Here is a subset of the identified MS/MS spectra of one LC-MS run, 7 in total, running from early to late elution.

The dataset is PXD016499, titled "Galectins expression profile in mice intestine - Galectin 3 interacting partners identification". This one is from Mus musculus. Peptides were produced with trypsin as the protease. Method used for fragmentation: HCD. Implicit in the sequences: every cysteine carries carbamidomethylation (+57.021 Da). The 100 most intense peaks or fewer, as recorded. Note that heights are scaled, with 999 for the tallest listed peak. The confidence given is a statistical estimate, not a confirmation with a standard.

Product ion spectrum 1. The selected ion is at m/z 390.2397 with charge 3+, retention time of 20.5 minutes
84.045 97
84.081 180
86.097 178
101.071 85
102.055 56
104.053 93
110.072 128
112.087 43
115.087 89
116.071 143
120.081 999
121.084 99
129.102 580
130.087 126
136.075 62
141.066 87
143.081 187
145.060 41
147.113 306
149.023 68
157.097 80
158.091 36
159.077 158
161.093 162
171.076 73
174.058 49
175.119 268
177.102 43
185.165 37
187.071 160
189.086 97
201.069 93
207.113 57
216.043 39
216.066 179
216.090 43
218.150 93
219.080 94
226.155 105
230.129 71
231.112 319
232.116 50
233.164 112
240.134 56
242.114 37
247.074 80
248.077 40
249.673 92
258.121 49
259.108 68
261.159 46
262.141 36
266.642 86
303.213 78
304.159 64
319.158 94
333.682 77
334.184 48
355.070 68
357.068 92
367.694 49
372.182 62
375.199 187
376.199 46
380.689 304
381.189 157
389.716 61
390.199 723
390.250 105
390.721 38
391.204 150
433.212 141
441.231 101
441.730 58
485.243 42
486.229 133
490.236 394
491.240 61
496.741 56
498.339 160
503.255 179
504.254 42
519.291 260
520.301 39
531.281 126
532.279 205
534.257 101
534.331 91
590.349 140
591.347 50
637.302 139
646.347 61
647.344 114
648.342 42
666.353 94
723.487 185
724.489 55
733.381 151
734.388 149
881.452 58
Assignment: TSEKPKPLIR 0.90
Precursor error: -0.2 ppm | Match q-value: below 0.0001 | Protein: Mitochondrial genome maintenance exonuclease 1 (Mgme1, Q9CXC3)
Peaks accounted for: 175.119 is y1, 723.487 is y6, 84.081 is Imm-K-NH3, 86.097 is Imm-L/I, 161.093 is a2, 498.339 is y4, 84.045 is Imm-E-H2O, 189.086 is b2, 249.673 is y4(2+), 534.331 is y9(2+), 171.076 is b2-H2O, 102.055 is Imm-E, 724.489 is y6+i, 112.087 is Imm-R-NH3, 158.091 is y1-NH3

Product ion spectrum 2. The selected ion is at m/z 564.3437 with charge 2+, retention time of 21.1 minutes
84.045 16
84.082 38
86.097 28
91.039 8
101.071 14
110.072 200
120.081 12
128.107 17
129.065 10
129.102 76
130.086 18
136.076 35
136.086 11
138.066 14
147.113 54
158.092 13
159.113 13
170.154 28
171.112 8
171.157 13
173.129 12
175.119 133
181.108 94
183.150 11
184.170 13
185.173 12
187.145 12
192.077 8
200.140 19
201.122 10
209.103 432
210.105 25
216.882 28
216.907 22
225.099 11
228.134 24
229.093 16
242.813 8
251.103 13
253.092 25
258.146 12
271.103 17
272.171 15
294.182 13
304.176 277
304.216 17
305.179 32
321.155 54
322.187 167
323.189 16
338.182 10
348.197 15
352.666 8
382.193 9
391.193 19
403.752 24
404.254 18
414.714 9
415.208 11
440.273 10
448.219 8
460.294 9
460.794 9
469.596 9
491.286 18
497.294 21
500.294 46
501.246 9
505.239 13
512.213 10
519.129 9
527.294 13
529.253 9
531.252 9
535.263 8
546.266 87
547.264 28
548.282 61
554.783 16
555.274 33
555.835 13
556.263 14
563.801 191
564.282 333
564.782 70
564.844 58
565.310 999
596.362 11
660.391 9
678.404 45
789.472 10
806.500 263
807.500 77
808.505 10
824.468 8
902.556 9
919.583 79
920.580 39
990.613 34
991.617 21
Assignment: HALPLVGHRK 0.99
Precursor error: +0.4 ppm | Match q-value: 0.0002 | Protein: Protein disulfide-isomerase A4 (Pdia4, P08003)
Peaks accounted for: 209.103 is b2, 304.176 is b3-H2O, 806.500 is y7, 110.072 is Imm-H, 322.187 is b3, 181.108 is a2, 919.583 is y8, 807.500 is y7+i, 129.102 is y1-H2O, 147.113 is y1, 920.580 is y8+i, 84.082 is Imm-K-NH3, 990.613 is y9, 305.179 is b3-H2O+i, 86.097 is Imm-L/I, 210.105 is b2+i, 403.752 is y7(2+), 991.617 is y9+i, 497.294 is y4, 404.254 is y7(2+)+i, 491.286 is b9(2+), 130.086 is y1-NH3, 323.189 is b3+i, 555.835 is parent-NH3(2+), 596.362 is y5, 789.472 is y7-NH3, 440.273 is y3, 808.505 is y7+2i, 660.391 is internal-PLVGHR, 902.556 is y8-NH3, 460.294 is y8(2+), 460.794 is y8(2+)+i

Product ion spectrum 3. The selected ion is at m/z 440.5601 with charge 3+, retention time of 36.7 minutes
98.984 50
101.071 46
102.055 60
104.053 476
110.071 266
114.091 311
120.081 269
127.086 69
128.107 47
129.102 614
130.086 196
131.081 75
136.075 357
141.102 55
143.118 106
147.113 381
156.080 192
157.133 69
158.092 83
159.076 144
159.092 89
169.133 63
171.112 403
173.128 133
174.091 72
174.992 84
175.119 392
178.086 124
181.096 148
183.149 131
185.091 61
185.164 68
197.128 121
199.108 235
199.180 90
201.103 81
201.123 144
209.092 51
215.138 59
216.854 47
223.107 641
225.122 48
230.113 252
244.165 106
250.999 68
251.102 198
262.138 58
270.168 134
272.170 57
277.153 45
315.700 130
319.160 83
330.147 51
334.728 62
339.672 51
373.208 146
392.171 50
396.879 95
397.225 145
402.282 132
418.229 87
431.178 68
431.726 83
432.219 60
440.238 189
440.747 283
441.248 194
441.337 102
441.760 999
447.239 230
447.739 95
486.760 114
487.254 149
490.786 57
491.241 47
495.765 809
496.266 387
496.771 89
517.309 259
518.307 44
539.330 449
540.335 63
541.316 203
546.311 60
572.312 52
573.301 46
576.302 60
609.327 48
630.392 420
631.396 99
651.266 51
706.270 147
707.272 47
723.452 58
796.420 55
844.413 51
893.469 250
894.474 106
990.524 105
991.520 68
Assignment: MPTPPSYKVGDK 0.99
Precursor error: -0.5 ppm | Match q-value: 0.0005 | Protein: Transketolase (Tkt, P40142)
Peaks accounted for: 495.765 is y9(2+), 129.102 is y1-H2O, 104.053 is Imm-M, 496.266 is y9(2+)+i, 147.113 is y1, 136.075 is Imm-Y, 893.469 is y8, 447.239 is y8(2+), 130.086 is y1-NH3, 487.254 is y9-NH3(2+), 486.760 is y9-H2O(2+), 894.474 is y8+i, 990.524 is y9, 396.879 is y11(3+), 447.739 is y8(2+)+i, 496.771 is y9(2+)+2i, 418.229 is y4, 319.160 is y3, 201.103 is a2, 991.520 is y9+i, 262.138 is y2, 796.420 is y7, 330.147 is b3, 573.301 is internal-PPSYK

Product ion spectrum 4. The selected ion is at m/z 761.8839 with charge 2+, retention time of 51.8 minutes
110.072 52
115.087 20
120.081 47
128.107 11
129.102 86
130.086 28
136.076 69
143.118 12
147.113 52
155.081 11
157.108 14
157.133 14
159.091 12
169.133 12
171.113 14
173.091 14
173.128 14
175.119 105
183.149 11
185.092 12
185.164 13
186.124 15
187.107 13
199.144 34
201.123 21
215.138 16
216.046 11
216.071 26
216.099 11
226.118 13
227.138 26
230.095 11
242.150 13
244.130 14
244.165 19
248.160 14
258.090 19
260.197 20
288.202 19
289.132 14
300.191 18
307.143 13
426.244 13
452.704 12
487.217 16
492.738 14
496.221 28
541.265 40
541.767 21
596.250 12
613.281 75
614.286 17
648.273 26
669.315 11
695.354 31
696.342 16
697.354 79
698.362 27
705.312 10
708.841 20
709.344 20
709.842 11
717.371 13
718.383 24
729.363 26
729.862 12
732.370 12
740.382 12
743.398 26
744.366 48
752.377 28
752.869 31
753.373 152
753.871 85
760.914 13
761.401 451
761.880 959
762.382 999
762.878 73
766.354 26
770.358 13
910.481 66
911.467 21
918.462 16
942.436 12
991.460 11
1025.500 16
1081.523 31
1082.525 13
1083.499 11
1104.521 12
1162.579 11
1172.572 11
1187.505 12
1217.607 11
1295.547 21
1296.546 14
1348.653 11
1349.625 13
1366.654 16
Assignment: RGHFDYQSLLMR 0.99
Precursor error: +1.4 ppm | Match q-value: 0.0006 | Protein: Ubiquitin-conjugating enzyme E2 Z (Ube2z, Q3UE37)
Peaks accounted for: 762.382 is parent(2+)+i, 761.880 is parent(2+), 753.373 is parent-NH3(2+), 175.119 is y1, 753.871 is parent-NH3(2+)+i, 613.281 is b5, 762.878 is parent(2+)+2i, 136.076 is Imm-Y, 910.481 is y7, 110.072 is Imm-H, 120.081 is Imm-F, 752.869 is parent-H2O(2+), 496.221 is b8(2+), 614.286 is b5+i, 487.217 is b8-H2O(2+), 1025.500 is y8, 1366.654 is y11, 157.108 is y1-H2O, 289.132 is y2-NH3, 1349.625 is y11-NH3, 596.250 is b5-NH3, 452.704 is b7(2+), 1104.521 is b9, 1217.607 is b10, 1172.572 is y9, 1348.653 is b11

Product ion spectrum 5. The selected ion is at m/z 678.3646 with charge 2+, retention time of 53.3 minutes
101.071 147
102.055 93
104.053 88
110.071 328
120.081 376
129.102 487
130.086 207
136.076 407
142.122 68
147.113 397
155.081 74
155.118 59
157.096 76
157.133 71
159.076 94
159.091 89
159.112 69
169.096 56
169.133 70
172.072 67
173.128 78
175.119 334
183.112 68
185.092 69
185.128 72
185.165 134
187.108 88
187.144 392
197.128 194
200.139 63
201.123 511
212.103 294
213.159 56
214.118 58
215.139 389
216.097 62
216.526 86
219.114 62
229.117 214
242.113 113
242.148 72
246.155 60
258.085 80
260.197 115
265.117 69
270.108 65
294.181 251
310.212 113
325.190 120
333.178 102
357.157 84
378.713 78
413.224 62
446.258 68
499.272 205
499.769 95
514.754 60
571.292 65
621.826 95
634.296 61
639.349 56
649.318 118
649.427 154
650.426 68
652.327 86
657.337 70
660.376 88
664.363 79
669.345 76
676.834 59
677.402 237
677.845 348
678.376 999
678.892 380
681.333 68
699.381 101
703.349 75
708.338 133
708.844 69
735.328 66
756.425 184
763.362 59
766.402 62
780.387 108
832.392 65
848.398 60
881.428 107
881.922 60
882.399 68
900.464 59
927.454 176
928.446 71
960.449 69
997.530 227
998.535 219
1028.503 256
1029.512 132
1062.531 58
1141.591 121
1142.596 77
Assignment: ITITFQDKDFK 0.99
Precursor error: +1.0 ppm | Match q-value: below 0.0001 | Protein: Galectin-2 (Lgals2, Q9CQW5)
Peaks accounted for: 129.102 is y1-H2O, 147.113 is y1, 187.144 is a2, 215.139 is b2, 120.081 is Imm-F, 1028.503 is y8, 294.181 is y2, 130.086 is y1-NH3, 197.128 is b2-H2O, 927.454 is y7, 101.071 is Imm-Q, 1029.512 is y8+i, 1141.591 is y9, 310.212 is b3-H2O, 780.387 is y6, 621.826 is y10(2+), 652.327 is y5, 1142.596 is y9+i, 571.292 is y9(2+), 514.754 is y8(2+), 763.362 is y6-NH3, 1062.531 is b9

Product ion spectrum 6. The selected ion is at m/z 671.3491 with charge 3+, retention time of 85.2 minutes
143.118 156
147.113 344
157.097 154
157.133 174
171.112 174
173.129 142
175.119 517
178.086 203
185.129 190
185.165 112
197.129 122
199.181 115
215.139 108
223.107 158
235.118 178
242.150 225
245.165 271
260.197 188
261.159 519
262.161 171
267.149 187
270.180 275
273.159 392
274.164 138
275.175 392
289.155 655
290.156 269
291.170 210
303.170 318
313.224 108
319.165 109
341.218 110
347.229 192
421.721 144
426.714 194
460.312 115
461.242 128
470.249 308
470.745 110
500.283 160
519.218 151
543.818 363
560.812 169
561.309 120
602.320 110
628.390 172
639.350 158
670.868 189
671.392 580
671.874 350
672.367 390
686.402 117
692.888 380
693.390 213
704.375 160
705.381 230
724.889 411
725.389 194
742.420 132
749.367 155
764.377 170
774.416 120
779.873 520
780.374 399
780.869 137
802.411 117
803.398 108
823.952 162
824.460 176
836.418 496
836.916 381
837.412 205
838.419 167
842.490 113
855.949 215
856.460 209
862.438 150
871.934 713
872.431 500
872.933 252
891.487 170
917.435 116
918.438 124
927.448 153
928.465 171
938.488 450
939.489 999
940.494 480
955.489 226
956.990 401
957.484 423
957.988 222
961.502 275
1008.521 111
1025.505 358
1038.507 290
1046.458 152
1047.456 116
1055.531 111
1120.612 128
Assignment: VGLAICYDMRFPELSLK 0.99
Precursor error: -0.8 ppm | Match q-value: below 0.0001 | Protein: Deaminated glutathione amidase (Nit1, Q8VDK1)
Peaks accounted for: 871.934 is y14(2+), 779.873 is y12(2+), 872.431 is y14(2+)+i, 836.418 is y13(2+), 957.484 is y16(2+)+i, 956.990 is y16(2+), 780.374 is y12(2+)+i, 836.916 is y13(2+)+i, 147.113 is y1, 270.180 is b3, 872.933 is y14(2+)+2i, 242.150 is internal-GLA, 957.988 is y16(2+)+2i, 837.412 is y13(2+)+2i, 347.229 is y3, 260.197 is y2, 560.812 is y9(2+), 157.097 is b2, 780.869 is y12(2+)+2i, 1120.612 is y9, 561.309 is y9(2+)+i, 686.402 is y6, 460.312 is y4, 341.218 is b4, 313.224 is a4

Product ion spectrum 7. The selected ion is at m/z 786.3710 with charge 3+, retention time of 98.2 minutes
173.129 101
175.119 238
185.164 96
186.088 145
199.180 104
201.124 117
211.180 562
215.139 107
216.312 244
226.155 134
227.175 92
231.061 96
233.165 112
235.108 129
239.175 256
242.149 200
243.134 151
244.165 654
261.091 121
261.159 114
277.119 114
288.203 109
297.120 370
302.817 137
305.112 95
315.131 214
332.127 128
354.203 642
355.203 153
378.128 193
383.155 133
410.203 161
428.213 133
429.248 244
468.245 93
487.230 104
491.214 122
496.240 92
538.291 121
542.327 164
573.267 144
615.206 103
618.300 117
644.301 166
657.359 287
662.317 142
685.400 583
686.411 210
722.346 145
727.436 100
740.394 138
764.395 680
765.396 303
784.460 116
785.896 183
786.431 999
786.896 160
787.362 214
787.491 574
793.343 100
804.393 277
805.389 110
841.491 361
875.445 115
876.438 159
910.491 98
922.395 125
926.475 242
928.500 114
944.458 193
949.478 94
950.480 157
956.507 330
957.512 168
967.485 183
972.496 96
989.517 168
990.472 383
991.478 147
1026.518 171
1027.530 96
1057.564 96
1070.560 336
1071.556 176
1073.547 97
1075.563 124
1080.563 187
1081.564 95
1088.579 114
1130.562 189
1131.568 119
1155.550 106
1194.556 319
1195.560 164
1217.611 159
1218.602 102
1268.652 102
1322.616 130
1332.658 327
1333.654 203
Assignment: EGQLYAMELQGFWM[+15.9949]DIGQPK 0.99
Precursor error: +1.9 ppm | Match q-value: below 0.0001 | Protein: Mannose-1-phosphate guanylyltransferase catalytic subunit beta (Gmppb, Q8BTZ7)
Peaks accounted for: 244.165 is y2, 990.472 is y8, 297.120 is b3-H2O, 1194.556 is y10, 657.359 is y6, 804.393 is y7, 429.248 is y4, 926.475 is y8-CH4SO, 315.131 is b3, 1130.562 is y10-CH4SO, 644.301 is b6-H2O, 1195.560 is y10+i, 542.327 is y5, 410.203 is b4-H2O, 991.478 is y8+i, 573.267 is b5-H2O, 662.317 is b6, 740.394 is y7-CH4SO, 226.155 is y2-H2O, 428.213 is b4, 1322.616 is y11, 332.127 is internal-AME, 922.395 is b8, 1131.568 is y10-CH4SO+i, 805.389 is y7+i, 487.230 is y8-NH3(2+), 793.343 is b7, 1073.547 is y9-CH4SO